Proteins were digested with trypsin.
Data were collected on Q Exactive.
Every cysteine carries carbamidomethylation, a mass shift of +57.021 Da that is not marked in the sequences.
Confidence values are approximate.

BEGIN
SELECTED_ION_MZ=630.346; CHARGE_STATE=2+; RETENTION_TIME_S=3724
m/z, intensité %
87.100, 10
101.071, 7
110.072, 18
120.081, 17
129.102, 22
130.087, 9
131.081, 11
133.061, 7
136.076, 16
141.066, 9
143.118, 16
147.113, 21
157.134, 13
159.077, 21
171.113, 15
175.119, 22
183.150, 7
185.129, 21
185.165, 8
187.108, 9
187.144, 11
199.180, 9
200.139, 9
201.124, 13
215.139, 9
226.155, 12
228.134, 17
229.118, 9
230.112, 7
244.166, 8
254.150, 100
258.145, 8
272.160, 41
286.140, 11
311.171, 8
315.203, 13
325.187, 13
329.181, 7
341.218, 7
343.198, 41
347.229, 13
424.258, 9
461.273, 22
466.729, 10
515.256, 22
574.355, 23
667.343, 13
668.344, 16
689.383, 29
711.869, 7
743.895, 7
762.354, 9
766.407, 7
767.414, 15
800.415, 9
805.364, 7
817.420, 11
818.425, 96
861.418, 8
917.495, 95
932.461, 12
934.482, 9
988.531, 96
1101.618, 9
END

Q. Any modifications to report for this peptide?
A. No.

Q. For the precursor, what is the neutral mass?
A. 1258.677 Da, calculated as (m/z − 1.00728) × 2.

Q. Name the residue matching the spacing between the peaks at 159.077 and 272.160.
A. The spacing comes out at 113.083. That corresponds to leucine or isoleucine (L/I), residue mass 113.084.

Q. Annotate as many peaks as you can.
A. 129.102 (y1-H2O), 130.087 (y1-NH3), 131.081 (a2), 141.066 (b2-H2O), 143.118 (internal AV-CO), 147.113 (y1), 157.134 (internal IA-CO), 159.077 (b2), 171.113 (internal AV), 185.129 (internal IA), 187.144 (internal TI-CO), 200.139 (internal IN-CO), 201.124 (internal SL), 215.139 (internal TI), 228.134 (internal IN), 229.118 (internal VE), 244.166 (a3), 254.150 (b3-H2O), 272.160 (b3), 315.203 (a4), 325.187 (b4-H2O), 343.198 (b4), 347.229 (y3), 424.258 (b5-H2O), 461.273 (y4), 574.355 (y5), 689.383 (y6), 800.415 (y7-H2O), 818.425 (y7), 917.495 (y8), 988.531 (y9), 1101.618 (y10)

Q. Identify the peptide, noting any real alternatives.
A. GTIAVEDINSLK
Est. probability: 99%

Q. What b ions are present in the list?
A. b2, b3 and b4.

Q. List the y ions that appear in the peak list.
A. y1, y3, y4, y5, y6, y7, y8, y9 and y10.

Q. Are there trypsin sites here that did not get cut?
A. Missed sites: 0.